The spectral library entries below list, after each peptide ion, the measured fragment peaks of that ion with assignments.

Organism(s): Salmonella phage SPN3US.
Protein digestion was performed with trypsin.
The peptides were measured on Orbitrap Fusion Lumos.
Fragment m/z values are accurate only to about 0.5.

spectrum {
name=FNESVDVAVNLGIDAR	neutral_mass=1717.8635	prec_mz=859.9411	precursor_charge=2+
120.20 [49.8]
175.19 [8.6] "y1"
217.12 [24.5]
226.13 [6.4]
234.13 [6.6] "a2"
244.10 [17.2] "b2-H2O"
245.09 [13.5]
246.09 [80.4] "y2"
262.14 [56.4] "b2"
286.09 [4.5]
298.06 [6.2]
313.15 [19.2]
316.18 [8.0]
331.21 [5.6]
356.28 [4.5]
361.14 [19.2] "y3"
374.09 [11.2] "b3-NH3"
391.04 [20.1] "b3"
395.16 [5.9]
412.12 [8.3]
413.22 [5.4]
430.29 [5.7]
431.17 [9.6]
433.02 [10.1]
441.12 [6.2]
443.09 [16.0]
445.13 [4.8]
460.18 [18.8] "b4-H2O"
461.14 [8.0]
474.10 [6.4] "y4"
478.23 [8.1] "b4"
514.13 [4.8]
530.10 [4.2]
531.21 [35.8] "y5"
532.17 [7.4] "y5 M+1"
542.16 [5.9]
545.22 [8.1]
549.22 [6.5] "a5"
559.16 [7.8] "b5-H2O"
560.20 [4.2]
601.23 [4.1]
627.17 [4.7] "y6-NH3"
639.11 [4.0]
644.22 [10.2] "y6"
657.16 [9.4]
675.10 [5.0] "b6-NH3"
692.28 [5.5] "b6"
741.40 [4.2] "y7-NH3"
746.29 [6.6]
756.29 [4.0]
758.33 [49.0] "y7"
773.30 [4.9] "b7-H2O"
857.39 [47.9] "y8"
862.25 [6.2] "b8"
911.46 [4.2] "y9-NH3"
928.40 [100.0] "y9"
929.30 [6.4] "y9 M+1"
1027.45 [32.0] "y10"
1125.56 [4.4] "y11-NH3"
1142.39 [87.6] "y11"
1143.35 [6.5] "y11 M+1"
1241.57 [28.1] "y12"
1328.61 [20.2] "y13"
1457.61 [4.7] "y14"
}
Estimated probability: 99%

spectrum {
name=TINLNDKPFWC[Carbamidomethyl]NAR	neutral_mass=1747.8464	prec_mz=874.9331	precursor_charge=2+
129.11 [11.5]
143.13 [1.7]
175.15 [6.7] "y1"
183.14 [2.9]
187.14 [43.6] "a2"
200.18 [16.9]
211.18 [1.6]
215.18 [21.5] "b2"
226.18 [3.9]
228.17 [15.8] "y2-H2O"
230.17 [1.7]
244.14 [4.8]
245.19 [2.8]
246.14 [3.4] "y2"
254.11 [1.6]
311.24 [2.6] "b3-H2O"
323.12 [3.7]
325.15 [3.0]
329.18 [33.0] "b3"
330.09 [2.9]
340.21 [1.7]
341.20 [4.6]
342.16 [3.8]
343.14 [4.5] "y3-NH3"
353.15 [2.0]
358.12 [3.0]
360.21 [4.8] "y3"
369.21 [2.1]
414.27 [3.4] "a4"
424.19 [1.8] "b4-H2O"
431.25 [1.7]
436.20 [1.9]
440.13 [3.8]
442.18 [5.0] "b4"
457.17 [6.1]
475.84 [3.1] "y7++"
494.23 [2.2]
503.22 [2.8] "y4-NH3"
520.19 [10.4] "y4"
531.06 [2.0]
539.59 [4.8]
568.26 [2.4]
591.14 [1.9]
654.34 [4.5]
671.30 [1.7] "b6"
689.29 [1.8]
706.30 [10.4] "y5"
710.86 [3.3] "y11++"
759.31 [5.3]
767.97 [10.8] "y12++"
829.68 [1.9]
853.28 [8.0] "y6"
866.16 [3.7]
933.37 [4.6] "y7-NH3"
950.36 [100.0] "y7"
951.39 [12.2] "y7 M+1"
1061.47 [1.9] "y8-NH3"
1078.43 [22.2] "y8"
1079.47 [3.7] "y8 M+1"
1193.44 [8.1] "y9"
1194.37 [1.7] "y9 M+1"
1290.47 [3.0] "y10-NH3"
1307.44 [8.7] "y10"
1420.51 [1.8]
}
Estimated probability: 99%

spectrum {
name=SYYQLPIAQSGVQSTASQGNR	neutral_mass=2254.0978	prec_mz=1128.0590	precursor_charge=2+
110.05 [14.4]
136.01 [58.0] "imm(Y)"
175.09 [23.0] "y1"
181.09 [21.8]
183.15 [21.2]
211.08 [14.2]
223.07 [40.2] "a2"
242.22 [12.0]
251.08 [44.9] "b2"
252.14 [10.8]
269.14 [11.2]
282.25 [16.4]
288.16 [11.0]
292.13 [100.0]
293.15 [22.9]
299.20 [10.6]
319.10 [11.6]
346.12 [16.8] "y3"
369.23 [13.5]
396.08 [8.9] "b3-H2O"
405.21 [12.1]
410.14 [20.6]
414.12 [41.5] "b3"
415.12 [9.7] "b3 M+1"
431.19 [25.6]
455.23 [11.3]
457.34 [9.6]
474.24 [15.3] "y4"
483.15 [11.5]
497.24 [10.3]
502.17 [8.8]
524.08 [10.7] "b4-H2O or y10++"
525.15 [8.4]
542.19 [32.3] "b4"
543.27 [12.8]
561.24 [18.9] "y5"
610.24 [16.7]
611.28 [8.6]
615.35 [16.2]
627.25 [12.7] "a5"
632.32 [13.4] "y6"
638.27 [10.7] "b5-NH3"
639.22 [8.7]
652.24 [10.4]
653.20 [10.1]
655.27 [25.8] "b5"
656.33 [12.1] "b5 M+1"
733.28 [9.0] "y7"
787.37 [16.2]
792.68 [8.2]
801.30 [11.0]
820.29 [20.7] "y8"
821.31 [8.5] "y8 M+1"
948.38 [23.5] "y9"
949.40 [18.8]
1104.39 [22.8] "y11"
1105.52 [20.1] "y11 M+1"
1110.53 [15.5]
1191.47 [19.0] "y12"
1192.44 [20.4]
1319.54 [8.9] "y13"
1391.51 [10.2]
1600.60 [15.4]
1601.67 [30.0]
}
Estimated probability: 99%

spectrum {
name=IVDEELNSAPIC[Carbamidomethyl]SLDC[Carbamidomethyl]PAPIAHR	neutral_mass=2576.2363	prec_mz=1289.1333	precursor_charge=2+
175.14 [40.3] "y1"
183.18 [10.7]
185.14 [16.2] "a2"
211.21 [12.0]
213.19 [20.8] "b2"
228.11 [19.7]
245.11 [22.7]
259.05 [11.4]
266.05 [11.3]
297.14 [11.5]
312.12 [28.1] "y2"
314.15 [10.6]
315.05 [20.1]
343.34 [11.6]
344.15 [14.7]
356.17 [11.5]
366.87 [11.6]
371.15 [15.9]
372.18 [12.7]
374.14 [61.3]
383.20 [33.3] "y3"
393.33 [11.0]
429.19 [14.2] "a4"
457.16 [16.3] "b4"
459.36 [12.3]
462.06 [14.0]
463.32 [14.3]
468.21 [12.4]
471.27 [18.8]
472.96 [26.9]
483.20 [20.9]
485.22 [15.1]
487.21 [25.2]
553.94 [11.5]
558.15 [25.1]
568.36 [13.0]
569.24 [14.2]
585.26 [13.5]
586.31 [43.0] "b5"
593.32 [56.2] "y5"
600.11 [23.7]
601.24 [11.5]
627.16 [10.6]
628.25 [11.5]
675.31 [12.0]
686.16 [15.9]
699.29 [11.9] "b6"
700.25 [13.8]
727.37 [13.0]
736.37 [13.1]
751.45 [13.3]
761.43 [41.7] "y7"
853.43 [16.1]
881.38 [16.7]
899.39 [14.3]
900.52 [12.2]
921.32 [100.0] "y8"
922.15 [15.0] "y8 M+1"
1003.80 [10.9]
1036.46 [15.2] "y9"
1149.52 [15.6] "y10"
1236.59 [13.5] "y11"
1396.50 [10.7] "y12"
1606.60 [22.1]
}
Estimated probability: 99%

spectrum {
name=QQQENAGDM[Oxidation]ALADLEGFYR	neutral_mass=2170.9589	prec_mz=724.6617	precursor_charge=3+
120.08 [23.0] "imm(F)"
129.15 [27.9]
136.09 [27.3] "imm(Y)"
157.09 [19.6] "y1-H2O"
175.15 [27.3] "y1"
185.22 [15.6]
187.13 [15.9]
201.22 [20.2]
229.11 [12.2] "a2"
240.12 [15.4] "b2-NH3"
243.20 [13.7] "y3++"
244.20 [17.8]
256.20 [12.1]
257.18 [16.8] "b2"
263.09 [15.4]
300.12 [14.6]
320.11 [28.2]
321.16 [11.3]
341.12 [13.2]
358.16 [12.2]
368.16 [18.4] "b3-NH3"
371.28 [12.2]
385.18 [14.2] "b3"
391.24 [15.6]
411.28 [14.0]
427.44 [16.2]
436.19 [17.3]
483.89 [12.8]
485.05 [12.3]
497.08 [11.9]
501.29 [43.0]
505.14 [14.5]
509.83 [54.2] "b9++"
514.18 [11.9] "b4"
531.46 [11.6]
542.33 [62.2] "y4"
543.30 [14.4] "y4 M+1"
611.37 [16.1]
619.26 [13.6]
628.43 [16.9] "b12-H2O++ or b5"
641.22 [12.8]
654.21 [15.8]
671.32 [46.9] "y5"
672.43 [19.6] "y5 M+1"
682.26 [30.2] "b6-NH3"
683.31 [16.5] "b6-NH3 M+1"
699.29 [13.4] "b6"
703.43 [16.6]
707.47 [11.8]
784.45 [41.1] "y6"
785.45 [14.8] "y6 M+1"
819.91 [12.4]
853.42 [15.0]
854.41 [14.6]
871.38 [26.2] "b8"
872.53 [12.8] "b8 M+1"
899.48 [80.0] "y7"
900.42 [33.5] "y7 M+1"
970.49 [100.0] "y8"
971.47 [46.7] "y8 M+1"
1018.43 [11.3] "b9"
1083.49 [20.6] "y9"
1084.69 [21.7]
1089.55 [13.6] "b10"
}
Estimated probability: 99%